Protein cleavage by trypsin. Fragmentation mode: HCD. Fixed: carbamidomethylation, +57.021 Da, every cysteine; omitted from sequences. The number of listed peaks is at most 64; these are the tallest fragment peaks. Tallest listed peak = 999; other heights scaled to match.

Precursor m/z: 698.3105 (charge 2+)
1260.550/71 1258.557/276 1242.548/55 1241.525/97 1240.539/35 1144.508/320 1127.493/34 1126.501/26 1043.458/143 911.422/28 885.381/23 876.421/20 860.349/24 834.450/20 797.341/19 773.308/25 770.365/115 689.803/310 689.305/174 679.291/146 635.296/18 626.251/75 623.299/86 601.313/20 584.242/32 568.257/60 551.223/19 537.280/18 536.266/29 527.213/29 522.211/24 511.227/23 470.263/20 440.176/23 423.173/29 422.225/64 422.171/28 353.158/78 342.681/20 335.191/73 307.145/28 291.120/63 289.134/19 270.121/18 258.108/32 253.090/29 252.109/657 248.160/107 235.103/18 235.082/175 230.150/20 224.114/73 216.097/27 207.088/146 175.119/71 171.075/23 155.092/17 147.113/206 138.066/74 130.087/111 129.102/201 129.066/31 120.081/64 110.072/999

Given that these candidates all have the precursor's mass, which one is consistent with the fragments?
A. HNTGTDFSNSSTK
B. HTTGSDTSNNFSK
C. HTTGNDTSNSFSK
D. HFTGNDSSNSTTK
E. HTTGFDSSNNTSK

Choice A, HNTGTDFSNSSTK. Matched ions (b and y): 17 for A, 2 for B, 6 for C, 3 for D and 3 for E.

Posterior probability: 0.99
What each peak is: 147.113 -> y1+, 248.160 -> y2+, 335.191 -> y3+, 422.225 -> y4+, 536.266 -> y5+, 623.299 -> y6+, 770.365 -> y7+, 885.381 -> y8+, 1043.458 -> y10+, 1144.508 -> y11+, 1258.557 -> y12+, 252.109 -> b2+, 353.158 -> b3+, 511.227 -> b5+, 626.251 -> b6+, 773.308 -> b7+, 860.349 -> b8+, 129.102 -> y1-H2O+, 130.087 -> y1-NH3+, 230.150 -> y2-H2O+, 1126.501 -> y11-H2O+, 1127.493 -> y11-NH3+, 1240.539 -> y12-H2O+, 1241.525 -> y12-NH3+, 235.082 -> b2-NH3+, 422.171 -> b8-NH3++, 522.211 -> b10-H2O++, 224.114 -> a2+, 689.305 -> precursor-H2O++, 689.803 -> precursor-NH3++, 216.097 -> int(NT), 110.072 -> imm(H), 120.081 -> imm(F)